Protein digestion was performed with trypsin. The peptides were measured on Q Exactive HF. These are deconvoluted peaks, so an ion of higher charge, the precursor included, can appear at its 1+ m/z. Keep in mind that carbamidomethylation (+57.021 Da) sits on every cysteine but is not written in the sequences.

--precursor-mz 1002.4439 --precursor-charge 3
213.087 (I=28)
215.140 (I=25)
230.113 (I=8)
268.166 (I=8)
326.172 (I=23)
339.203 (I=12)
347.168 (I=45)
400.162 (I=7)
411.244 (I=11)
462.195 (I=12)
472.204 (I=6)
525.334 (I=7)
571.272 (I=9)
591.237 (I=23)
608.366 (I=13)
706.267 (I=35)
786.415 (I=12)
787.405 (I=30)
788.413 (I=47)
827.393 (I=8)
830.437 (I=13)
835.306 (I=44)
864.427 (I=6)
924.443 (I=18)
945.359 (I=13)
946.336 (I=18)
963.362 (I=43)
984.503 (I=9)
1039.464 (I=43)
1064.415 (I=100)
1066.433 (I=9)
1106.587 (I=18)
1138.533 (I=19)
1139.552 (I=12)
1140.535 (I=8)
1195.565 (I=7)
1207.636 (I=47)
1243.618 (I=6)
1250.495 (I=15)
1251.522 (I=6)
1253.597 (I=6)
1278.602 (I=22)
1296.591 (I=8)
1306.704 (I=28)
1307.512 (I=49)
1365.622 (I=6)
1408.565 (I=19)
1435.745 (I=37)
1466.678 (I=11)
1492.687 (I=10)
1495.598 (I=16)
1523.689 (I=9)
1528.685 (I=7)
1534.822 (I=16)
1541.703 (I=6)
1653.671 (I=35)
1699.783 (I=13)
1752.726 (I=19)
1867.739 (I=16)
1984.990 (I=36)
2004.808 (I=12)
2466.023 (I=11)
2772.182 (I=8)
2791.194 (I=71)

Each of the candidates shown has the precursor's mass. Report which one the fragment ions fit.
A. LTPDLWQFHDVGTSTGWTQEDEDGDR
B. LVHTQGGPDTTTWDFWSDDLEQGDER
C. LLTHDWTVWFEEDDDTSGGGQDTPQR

Option A: LTPDLWQFHDVGTSTGWTQEDEDGDR. The matched b and y ions number 19 for A, 0 for B and 0 for C.

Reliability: near certain
Labelled peaks: y9 1064.415; y24 2791.194; y11 1307.512; y3 347.168; y7 835.306; y8 963.362; y6 706.267; y15 1653.671; int(PD) 213.087; b2 215.140; y5 591.237; int(PDL) 326.172; y12 1408.565; y16 1752.726; y8-NH3 946.336; y13 1495.598; y17 1867.739; y10 1250.495; y8-H2O 945.359; y18 2004.808; y4 462.195; y21 2466.023; int(TQ) 230.113; int(FHD) 400.162; b10 1253.597